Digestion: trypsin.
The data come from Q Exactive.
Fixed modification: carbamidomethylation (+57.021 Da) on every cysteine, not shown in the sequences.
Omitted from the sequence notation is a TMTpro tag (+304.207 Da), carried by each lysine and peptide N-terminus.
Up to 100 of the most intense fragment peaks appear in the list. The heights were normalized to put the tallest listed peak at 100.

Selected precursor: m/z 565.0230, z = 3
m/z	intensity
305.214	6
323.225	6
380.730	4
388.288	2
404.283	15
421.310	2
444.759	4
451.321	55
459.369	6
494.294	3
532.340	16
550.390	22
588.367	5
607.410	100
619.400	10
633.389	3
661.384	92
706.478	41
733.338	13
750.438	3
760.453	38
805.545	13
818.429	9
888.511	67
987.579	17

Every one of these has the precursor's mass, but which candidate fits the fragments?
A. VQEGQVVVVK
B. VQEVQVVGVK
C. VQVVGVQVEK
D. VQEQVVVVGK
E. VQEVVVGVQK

Choose B, VQEVQVVGVK.

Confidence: confident
Fragment annotation: 305.21 is intact tag; 404.28 is b1; 451.32 is y1; 532.34 is b2; 550.39 is y2; 607.41 is y3; 633.39 is a3; 661.38 is b3; 706.48 is y4; 760.45 is b4; 805.55 is y5; 888.51 is b5; 987.58 is b6